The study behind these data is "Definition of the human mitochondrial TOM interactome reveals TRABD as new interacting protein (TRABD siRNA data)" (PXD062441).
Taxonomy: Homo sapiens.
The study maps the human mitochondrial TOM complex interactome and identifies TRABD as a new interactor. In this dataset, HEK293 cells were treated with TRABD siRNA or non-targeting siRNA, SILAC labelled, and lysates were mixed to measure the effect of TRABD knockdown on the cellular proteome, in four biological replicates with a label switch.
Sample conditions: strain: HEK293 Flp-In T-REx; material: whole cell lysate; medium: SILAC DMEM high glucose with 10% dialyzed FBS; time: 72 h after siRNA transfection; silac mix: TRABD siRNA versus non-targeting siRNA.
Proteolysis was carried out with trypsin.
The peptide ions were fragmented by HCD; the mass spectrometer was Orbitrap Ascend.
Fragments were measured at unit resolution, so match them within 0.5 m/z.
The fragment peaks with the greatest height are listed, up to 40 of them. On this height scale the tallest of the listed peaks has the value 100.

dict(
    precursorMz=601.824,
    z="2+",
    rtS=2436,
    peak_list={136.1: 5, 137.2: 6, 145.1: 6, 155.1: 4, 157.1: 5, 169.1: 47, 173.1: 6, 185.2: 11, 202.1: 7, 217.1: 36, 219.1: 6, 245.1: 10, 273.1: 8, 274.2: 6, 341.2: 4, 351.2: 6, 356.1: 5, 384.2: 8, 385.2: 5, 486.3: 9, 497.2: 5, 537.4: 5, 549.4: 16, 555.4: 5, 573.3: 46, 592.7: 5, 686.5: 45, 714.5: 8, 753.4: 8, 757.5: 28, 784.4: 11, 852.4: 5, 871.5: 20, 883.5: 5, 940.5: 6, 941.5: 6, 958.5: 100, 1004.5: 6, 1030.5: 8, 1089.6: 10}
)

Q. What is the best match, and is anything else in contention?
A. LMSNALSTVTR[+10.0083] - confident

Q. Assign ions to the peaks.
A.
| m/z | ion |
|---|---|
| 185.2 | y1 |
| 385.2 | y3 |
| 486.3 | y4 |
| 573.3 | y5 |
| 686.5 | y6 |
| 757.5 | y7 |
| 871.5 | y8 |
| 958.5 | y9 |
| 1089.6 | y10 |
| 245.1 | b2 |
| 555.4 | y5-H2O |
| 940.5 | y9-H2O |
| 217.1 | a2 |

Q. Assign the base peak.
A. m/z 958.5 corresponds to y9, i.e. the last 9 residues (SNALSTVTR), charge 1+.

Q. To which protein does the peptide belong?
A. Mitochondrial carrier homolog 1 (MTCH1, Q9NZJ7), residues 156 to 166.

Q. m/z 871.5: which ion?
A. The peak at m/z 871.5 is assigned to y8, which represents the last 8 residues (NALSTVTR), charge 1+.